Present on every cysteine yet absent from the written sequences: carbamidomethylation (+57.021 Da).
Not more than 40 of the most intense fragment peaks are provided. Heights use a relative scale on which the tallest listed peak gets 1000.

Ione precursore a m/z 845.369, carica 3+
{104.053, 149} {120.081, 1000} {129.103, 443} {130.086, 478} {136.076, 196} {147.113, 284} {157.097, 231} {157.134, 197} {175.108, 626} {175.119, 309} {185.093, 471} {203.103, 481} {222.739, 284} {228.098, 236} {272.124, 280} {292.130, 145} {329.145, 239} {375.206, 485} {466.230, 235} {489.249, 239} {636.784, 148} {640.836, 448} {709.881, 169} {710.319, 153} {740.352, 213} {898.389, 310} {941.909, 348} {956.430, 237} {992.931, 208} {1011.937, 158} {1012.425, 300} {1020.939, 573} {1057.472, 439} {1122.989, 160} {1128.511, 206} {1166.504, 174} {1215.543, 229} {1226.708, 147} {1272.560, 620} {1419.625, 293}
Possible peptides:
1. TTSGFGTSGTSMFGSATTDNHNPMK - 99%
Modifications: none
Elemental formula: C104H160N30O40S2
Matched intensity: 79%
Bond coverage: 15 of 24
Protein match: mRNA export factor RAE1 (RAE1, P78406)
Residues: 6-30
Order not shown by the fragments: G4-F5, G6-T7, G9-M12, T18-D19, N20-H21, P23-M24
Fragment annotation: 147.113 -> y1, 375.206 -> y3, 489.249 -> y4, 740.352 -> y6, 956.430 -> y8, 1057.472 -> y9, 1128.511 -> y10, 1215.543 -> y11, 1272.560 -> y12, 636.784 -> y12²⁺, 1419.625 -> y13, 710.319 -> y13²⁺, 898.389 -> y17²⁺, 941.909 -> y18²⁺, 1020.939 -> y20²⁺, 1122.989 -> y22²⁺, 1166.504 -> y23²⁺, 203.103 -> b2, 129.103 -> y1-H2O, 130.086 -> y1-NH3, 1011.937 -> y20-H2O²⁺, 1012.425 -> y20-NH3²⁺, 185.093 -> b2-H2O, 272.124 -> b3-H2O, 329.145 -> b4-H2O, 175.108 -> a2, 292.130 -> internal-SGF, 104.053 -> immonium M, 120.081 -> immonium F

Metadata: Sample source (organism): Homo sapiens. Sample details: material: kidney tissue; method: LC-MS/MS, Q Exactive HF. The method of fragmentation was HCD.